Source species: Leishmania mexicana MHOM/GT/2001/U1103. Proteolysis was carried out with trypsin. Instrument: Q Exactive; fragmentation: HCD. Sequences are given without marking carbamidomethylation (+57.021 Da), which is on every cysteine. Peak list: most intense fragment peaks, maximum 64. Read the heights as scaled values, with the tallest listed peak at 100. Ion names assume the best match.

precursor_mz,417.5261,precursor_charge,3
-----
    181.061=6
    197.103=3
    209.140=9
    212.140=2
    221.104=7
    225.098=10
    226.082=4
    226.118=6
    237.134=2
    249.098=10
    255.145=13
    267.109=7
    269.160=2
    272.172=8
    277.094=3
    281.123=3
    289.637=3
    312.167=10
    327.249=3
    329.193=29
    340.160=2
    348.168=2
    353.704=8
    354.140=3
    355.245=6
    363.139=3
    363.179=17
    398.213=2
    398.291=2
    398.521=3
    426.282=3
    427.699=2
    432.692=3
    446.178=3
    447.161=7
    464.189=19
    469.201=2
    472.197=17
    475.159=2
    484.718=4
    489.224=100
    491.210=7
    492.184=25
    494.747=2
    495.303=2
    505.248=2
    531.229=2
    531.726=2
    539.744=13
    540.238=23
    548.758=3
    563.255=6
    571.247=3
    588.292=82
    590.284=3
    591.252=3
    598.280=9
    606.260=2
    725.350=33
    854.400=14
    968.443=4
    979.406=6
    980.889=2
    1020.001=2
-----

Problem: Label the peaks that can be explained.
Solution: 489.224 y4 | 588.292 y5 | 725.350 y6 | 329.193 y3 | 540.238 y9-NH3^2 | 363.179 y6^2 | 472.197 y4-NH3 | 854.400 y7 | 539.744 y9-H2O^2 | 255.145 a3 | 312.167 y3-NH3 | 249.098 int EH-H2O | 209.140 int HV-CO | 272.172 y2 | 267.109 int EH | 979.406 b9 | 226.118 int PQ | 968.443 y8 | 484.718 y8^2 | 398.521 y10^3 | 606.260 int PQNEH | 469.201 int PQNE | 340.160 int PQN | 237.134 int HV | 427.699 y7^2

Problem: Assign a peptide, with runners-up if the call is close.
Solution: GPQNEHVCGPR
Reliability: fairly high